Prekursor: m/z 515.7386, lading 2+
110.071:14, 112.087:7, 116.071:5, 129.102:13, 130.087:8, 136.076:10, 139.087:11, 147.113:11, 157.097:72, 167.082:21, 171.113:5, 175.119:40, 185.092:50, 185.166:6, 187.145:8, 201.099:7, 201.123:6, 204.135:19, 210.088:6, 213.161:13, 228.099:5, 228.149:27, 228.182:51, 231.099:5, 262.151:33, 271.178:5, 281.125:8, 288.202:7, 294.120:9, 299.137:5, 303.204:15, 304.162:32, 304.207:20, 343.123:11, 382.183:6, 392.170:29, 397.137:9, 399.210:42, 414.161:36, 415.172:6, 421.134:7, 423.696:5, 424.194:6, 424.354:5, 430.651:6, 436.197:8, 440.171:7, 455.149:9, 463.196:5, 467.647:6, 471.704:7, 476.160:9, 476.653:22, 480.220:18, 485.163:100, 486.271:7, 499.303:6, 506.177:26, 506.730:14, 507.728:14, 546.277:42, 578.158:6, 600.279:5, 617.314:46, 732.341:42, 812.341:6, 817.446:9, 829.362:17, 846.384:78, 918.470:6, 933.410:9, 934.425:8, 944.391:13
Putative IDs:
#1 (+26)-ASNDAFHSR - 70%
#2 something else - 30%
Ions assigned:
110.071	Imm-H
112.087	Imm-R-17
157.097	a2
167.082	b2-18
175.119	y1
185.092	b2
262.151	y2
281.125	b3-18
299.137	b3
382.183	y3-17
397.137	b4-17
399.210	y3
414.161	b4
423.696	y7(2+)
506.730	precursor-18(2+)
546.277	y4
617.314	y5
732.341	y6
829.362	y7-17
846.384	y7
933.410	y8

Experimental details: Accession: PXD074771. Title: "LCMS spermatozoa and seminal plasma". The biological material was derived from Equus caballus. Recorded for this sample: material: seminal plasma. The protease here was trypsin. Fragment spectra were generated by HCD and measured on Q Exactive HF.